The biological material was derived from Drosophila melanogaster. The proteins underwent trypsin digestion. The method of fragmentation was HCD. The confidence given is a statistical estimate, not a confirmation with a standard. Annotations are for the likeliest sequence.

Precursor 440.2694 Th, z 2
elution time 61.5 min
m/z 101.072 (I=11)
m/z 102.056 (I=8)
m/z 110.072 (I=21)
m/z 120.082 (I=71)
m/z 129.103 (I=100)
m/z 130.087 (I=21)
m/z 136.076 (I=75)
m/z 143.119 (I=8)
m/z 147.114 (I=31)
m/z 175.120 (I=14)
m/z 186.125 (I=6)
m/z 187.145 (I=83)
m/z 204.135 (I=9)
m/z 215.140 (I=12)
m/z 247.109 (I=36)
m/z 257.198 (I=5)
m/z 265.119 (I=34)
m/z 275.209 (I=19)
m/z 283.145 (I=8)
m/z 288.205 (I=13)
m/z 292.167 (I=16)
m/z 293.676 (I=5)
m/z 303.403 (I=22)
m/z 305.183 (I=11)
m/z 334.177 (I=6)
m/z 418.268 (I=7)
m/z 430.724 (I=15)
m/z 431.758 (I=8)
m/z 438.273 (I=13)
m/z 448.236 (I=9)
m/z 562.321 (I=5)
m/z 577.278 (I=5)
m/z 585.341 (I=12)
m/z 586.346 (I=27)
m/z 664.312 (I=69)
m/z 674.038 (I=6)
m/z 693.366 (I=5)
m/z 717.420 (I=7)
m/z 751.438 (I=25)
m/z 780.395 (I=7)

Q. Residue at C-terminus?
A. Lysine, symbol K.

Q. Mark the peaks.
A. y1+ +K at 147.114, y2+ +G at 204.135, y3+ +T at 305.183, y4+ +L at 418.268, y7+ +GYL at 751.438, b2+ +KG at 186.125, y1-H2O+ at 129.103, y1-NH3+ at 130.087, p-NH3++ at 431.758, int. GYL at 334.177, imm(Y) at 136.076

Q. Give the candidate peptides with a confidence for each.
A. KGYLLTGK, 99%

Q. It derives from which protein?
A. Dynamin-like GTPase OPA1, mitochondrial (Opa1, A1Z9N0), residues 936 to 943 (not unique: other genes encoding it, 1).